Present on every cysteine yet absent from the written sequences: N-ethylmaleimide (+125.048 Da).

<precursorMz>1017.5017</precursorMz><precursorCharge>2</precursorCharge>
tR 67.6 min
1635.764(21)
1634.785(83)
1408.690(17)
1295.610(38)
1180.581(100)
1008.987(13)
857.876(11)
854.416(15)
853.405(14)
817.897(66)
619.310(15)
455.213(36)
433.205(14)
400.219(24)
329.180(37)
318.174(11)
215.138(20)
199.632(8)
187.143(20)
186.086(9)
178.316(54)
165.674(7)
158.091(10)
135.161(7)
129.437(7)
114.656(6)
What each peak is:
internal NA-CO 158.091
internal NA 186.086
a2 187.143
b2 215.138
y3 318.174
b3 329.180
b4 400.219
y4 433.205
internal PELD 455.213
y6 619.310
y15 2+ 817.897
y16 2+ 853.405
b8 854.416
p-NH3 2+ 1008.987
y11 1180.581
y12 1295.610
y13 1408.690
y15 1634.785
Hits:
#1 TINAPELDPSYTLSVDGNK 99%
Mods: none
Formula: C88H140N22O33
Theoretical neutral mass: 2032.9953 Da
Neutral mass: 2032.989 Da
Cleavage: one end was not made by the enzyme
Residues whose order the peaks leave open: T1-I2, P5-E6, P9-L13, S14-V15, G17-K19

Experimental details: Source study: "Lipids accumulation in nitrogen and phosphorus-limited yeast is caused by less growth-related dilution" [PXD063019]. Species in the dataset: Yarrowia lipolytica and Rhodotorula toruloides. Sample conditions: strain: IFO0880; material: cells; method: label-free data-dependent acquisition, Orbitrap Fusion Lumos. The proteins underwent trypsin digestion. Fragmentation was done with HCD.